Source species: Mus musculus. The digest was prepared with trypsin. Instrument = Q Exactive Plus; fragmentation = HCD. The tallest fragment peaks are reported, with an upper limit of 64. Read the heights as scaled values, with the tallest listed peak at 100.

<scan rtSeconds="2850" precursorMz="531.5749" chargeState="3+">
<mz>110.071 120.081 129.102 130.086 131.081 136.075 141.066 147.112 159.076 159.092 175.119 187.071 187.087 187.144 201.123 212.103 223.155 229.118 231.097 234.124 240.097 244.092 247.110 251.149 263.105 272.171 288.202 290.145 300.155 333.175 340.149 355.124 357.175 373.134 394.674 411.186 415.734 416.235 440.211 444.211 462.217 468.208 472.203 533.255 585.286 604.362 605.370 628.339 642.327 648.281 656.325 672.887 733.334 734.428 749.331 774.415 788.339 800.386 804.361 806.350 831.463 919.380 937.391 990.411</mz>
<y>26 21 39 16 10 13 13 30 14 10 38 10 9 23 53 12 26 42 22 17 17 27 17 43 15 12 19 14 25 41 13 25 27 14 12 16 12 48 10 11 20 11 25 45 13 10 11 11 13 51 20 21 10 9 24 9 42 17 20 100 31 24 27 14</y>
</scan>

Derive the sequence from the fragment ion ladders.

The precursor is at m/z 531.5749, its charge is 3+, and its neutral mass is 1591.703 Da.

In the y series, reading runs from the C-terminus and begins at water plus a proton (19.018):
y1 147.112: +128.094 = K
y? 333.175: +186.063 = maybe W, or A + D, or E + G; order not shown
y? 462.217: +129.042 = E
y? 533.255: +71.038 = A
y? 648.281: +115.026 = D
y? 749.331: +101.050 = T
y? 806.350: +57.019 = G
y? 937.391: +131.041 = M
Last y -> MH+ (whole peptide): 655.32 = a gap of unknown composition

b series | from N-terminus | start H+ (1.007):
b2 229.118: +228.111 = maybe D + L/I, or E + V, or M + P; order not shown
b3 357.175: +128.057 = Q
b4 472.203: +115.028 = D
b5 585.286: +113.083 = L/I
b6 656.325: +71.039 = A

Sequence with mass gaps: (228.111 Da)QDLAMGTDAE(186.063 Da)K. Any L could be I.

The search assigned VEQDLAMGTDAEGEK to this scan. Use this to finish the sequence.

228.111: VE, 228.111 by calculation
186.063: GE, 186.064 by calculation
Peptide mass: 1591.704 Da (calculated).

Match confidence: almost certain, 99%
Identified fragments:
y1+: 147.112
y3+: 333.175
y4+: 462.217
y5+: 533.255
y6+: 648.281
y7+: 749.331
y8+: 806.350
y9+: 937.391
b2+: 229.118
b3+: 357.175
b4+: 472.203
b5+: 585.286
b6+: 656.325
y1-H2O+: 129.102
y1-NH3+: 130.086
y4-H2O+: 444.211
y8-H2O+: 788.339
y8-H2O++: 394.674
y9-H2O+: 919.380
y10-H2O+: 990.411
b3-NH3+: 340.149
a2+: 201.123
internal-GT-CO: 131.081
internal-GT-H2O: 141.066
internal-GT: 159.076
internal-DA: 187.071
internal-QD: 244.092
internal-DLA: 300.155
internal-EQD-H2O: 355.124
internal-EQD: 373.134